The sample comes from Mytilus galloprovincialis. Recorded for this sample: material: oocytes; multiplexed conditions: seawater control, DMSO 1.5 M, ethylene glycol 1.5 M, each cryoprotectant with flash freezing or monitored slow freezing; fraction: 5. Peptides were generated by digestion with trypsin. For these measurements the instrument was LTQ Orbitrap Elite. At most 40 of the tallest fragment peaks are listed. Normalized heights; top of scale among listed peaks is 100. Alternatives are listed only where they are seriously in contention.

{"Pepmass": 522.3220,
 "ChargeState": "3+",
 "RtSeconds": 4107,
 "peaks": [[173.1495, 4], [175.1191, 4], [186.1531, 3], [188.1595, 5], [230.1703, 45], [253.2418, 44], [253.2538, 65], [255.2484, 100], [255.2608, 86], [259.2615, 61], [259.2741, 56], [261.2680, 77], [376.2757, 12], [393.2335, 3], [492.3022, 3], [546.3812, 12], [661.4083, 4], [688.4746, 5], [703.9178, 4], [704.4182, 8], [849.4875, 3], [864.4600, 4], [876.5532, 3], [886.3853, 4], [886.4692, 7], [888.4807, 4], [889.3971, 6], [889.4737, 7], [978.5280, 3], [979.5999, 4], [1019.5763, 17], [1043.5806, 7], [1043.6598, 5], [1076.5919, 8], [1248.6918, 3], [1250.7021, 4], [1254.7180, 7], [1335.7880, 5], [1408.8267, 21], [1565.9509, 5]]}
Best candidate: (tmt)-K(tmt)ESTDGLK(tmt) (90%)
Modified residues: a TMT 6/10/11-plex tag on the N-terminus, a TMT 6/10/11-plex tag on K1 and a TMT 6/10/11-plex tag on K8 | Calculated monoisotopic mass: 1563.9441 Da | Backbone bonds with an ion: 6 of 7 | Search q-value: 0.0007 | Neutral mass: 1563.944 Da | Residues whose order the peaks leave open: S3-T4
Labelled peaks: 230.1703 whole tag, 376.2757 y1, 546.3812 y3, 661.4083 y4, 688.4746 a2, 849.4875 y6, 978.5280 y7, 1019.5763 b5, 1076.5919 b6